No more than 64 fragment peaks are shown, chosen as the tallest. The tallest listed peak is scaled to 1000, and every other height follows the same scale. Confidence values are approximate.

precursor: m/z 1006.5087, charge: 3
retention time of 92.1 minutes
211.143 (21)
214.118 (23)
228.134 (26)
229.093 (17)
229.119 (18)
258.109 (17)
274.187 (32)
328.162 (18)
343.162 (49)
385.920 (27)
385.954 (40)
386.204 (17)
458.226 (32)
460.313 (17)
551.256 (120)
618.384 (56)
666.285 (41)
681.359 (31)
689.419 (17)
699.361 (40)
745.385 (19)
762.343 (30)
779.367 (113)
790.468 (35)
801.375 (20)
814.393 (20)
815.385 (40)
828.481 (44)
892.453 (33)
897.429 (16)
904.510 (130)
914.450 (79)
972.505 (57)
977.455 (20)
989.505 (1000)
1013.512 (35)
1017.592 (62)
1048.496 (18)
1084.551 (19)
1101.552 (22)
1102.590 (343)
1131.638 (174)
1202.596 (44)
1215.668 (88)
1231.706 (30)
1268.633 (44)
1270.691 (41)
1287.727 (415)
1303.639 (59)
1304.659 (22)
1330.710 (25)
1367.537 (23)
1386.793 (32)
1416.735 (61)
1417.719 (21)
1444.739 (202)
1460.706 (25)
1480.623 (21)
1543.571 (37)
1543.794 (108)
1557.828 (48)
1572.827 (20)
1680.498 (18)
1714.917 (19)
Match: EKQEAIDYANANLLNDILPILDNFDR (very high, 99%)
Calculated mass: 3016.5142 Da
Precursor error: -3.3 ppm
Share of listed intensity explained: 53%
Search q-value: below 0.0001
From protein: Protein GrpE (grpE, A0A0B7GTD2)
Ions assigned:
211.143 (21) int LP
214.118 (23) unknown
228.134 (26) int NL
229.093 (17) unknown
229.119 (18) int ID
258.109 (17) int QE
274.187 (32) unknown
328.162 (18) unknown
343.162 (49) int LND
385.920 (27) unknown
385.954 (40) unknown
386.204 (17) b3
458.226 (32) unknown
460.313 (17) unknown
551.256 (120) y4
618.384 (56) unknown
666.285 (41) y5
681.359 (31) b6-H2O
689.419 (17) unknown
699.361 (40) b6
745.385 (19) unknown
762.343 (30) y6-NH3
779.367 (113) y6
790.468 (35) unknown
801.375 (20) unknown
814.393 (20) b7
815.385 (40) unknown
828.481 (44) unknown
892.453 (33) y7
897.429 (16) unknown
904.510 (130) unknown
914.450 (79) unknown
972.505 (57) unknown
977.455 (20) b8
989.505 (1000) y8
1013.512 (35) unknown
1017.592 (62) unknown
1048.496 (18) b9
1084.551 (19) unknown
1101.552 (22) unknown
1102.590 (343) y9
1131.638 (174) unknown
1202.596 (44) unknown
1215.668 (88) y10
1231.706 (30) unknown
1268.633 (44) unknown
1270.691 (41) unknown
1287.727 (415) unknown
1303.639 (59) unknown
1304.659 (22) unknown
1330.710 (25) y11
1367.537 (23) unknown
1386.793 (32) unknown
1416.735 (61) unknown
1417.719 (21) unknown
1444.739 (202) y12
1460.706 (25) b13
1480.623 (21) unknown
1543.571 (37) unknown
1543.794 (108) unknown
1557.828 (48) y13
1572.827 (20) unknown
1680.498 (18) unknown
1714.917 (19) unknown

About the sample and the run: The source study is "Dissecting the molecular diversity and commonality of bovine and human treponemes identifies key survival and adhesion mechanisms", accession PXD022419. Sample details: organism: Treponema phagedenis; material: cell pellet. Protease for the digest: trypsin. Mass spectrometer used: Q Exactive.